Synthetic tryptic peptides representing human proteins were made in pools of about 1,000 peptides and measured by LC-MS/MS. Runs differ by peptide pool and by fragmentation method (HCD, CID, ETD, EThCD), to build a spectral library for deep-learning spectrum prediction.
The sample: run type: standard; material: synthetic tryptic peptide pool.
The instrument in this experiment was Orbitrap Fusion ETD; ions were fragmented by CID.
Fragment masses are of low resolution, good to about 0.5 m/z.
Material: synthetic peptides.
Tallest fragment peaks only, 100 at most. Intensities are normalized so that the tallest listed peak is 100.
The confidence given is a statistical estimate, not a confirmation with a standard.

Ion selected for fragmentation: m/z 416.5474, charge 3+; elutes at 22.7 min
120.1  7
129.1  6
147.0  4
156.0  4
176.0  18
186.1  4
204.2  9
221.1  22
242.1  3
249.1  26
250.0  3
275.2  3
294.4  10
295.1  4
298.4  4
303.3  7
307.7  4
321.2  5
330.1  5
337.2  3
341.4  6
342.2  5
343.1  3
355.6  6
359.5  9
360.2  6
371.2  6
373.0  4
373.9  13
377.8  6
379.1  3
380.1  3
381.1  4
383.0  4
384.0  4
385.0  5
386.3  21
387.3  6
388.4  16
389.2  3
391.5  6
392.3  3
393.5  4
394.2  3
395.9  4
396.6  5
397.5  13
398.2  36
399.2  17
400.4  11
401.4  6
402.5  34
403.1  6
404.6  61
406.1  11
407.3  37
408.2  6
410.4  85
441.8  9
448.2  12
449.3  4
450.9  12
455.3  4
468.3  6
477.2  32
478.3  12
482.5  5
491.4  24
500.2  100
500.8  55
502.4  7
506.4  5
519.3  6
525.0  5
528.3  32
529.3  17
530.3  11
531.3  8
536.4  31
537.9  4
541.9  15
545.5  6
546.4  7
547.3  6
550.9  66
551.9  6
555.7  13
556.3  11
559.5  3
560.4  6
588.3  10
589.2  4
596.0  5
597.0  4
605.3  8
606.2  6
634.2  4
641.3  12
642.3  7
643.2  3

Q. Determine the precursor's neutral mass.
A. Multiplying (m/z − 1.00728) by 3 gives a neutral mass of 1246.620 Da.

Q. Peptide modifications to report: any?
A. No.

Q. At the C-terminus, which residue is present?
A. K, that is, lysine.

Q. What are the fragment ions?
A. {"y9++": 500.2, "y10++": 550.9, "b4": 477.2, "b2": 249.1, "a2": 221.1, "y7++": 386.3, "y8++": 450.9, "y4": 448.2, "b4 M+1": 478.3, "y1": 147.0, "y4 M+1": 449.3}

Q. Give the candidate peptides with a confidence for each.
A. {"FTVEHSVSVDK": "confident"}

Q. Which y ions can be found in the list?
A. y1, y4, y7, y8, y9 and y10.

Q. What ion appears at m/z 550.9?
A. What appears at m/z 550.9 is y10++, namely the last 10 residues (TVEHSVSVDK), charge 2+.

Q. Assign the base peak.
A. Ion: y9++. m/z: 500.2. Corresponds to the last 9 residues (VEHSVSVDK), charge 2+.

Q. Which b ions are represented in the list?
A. b2 and b4.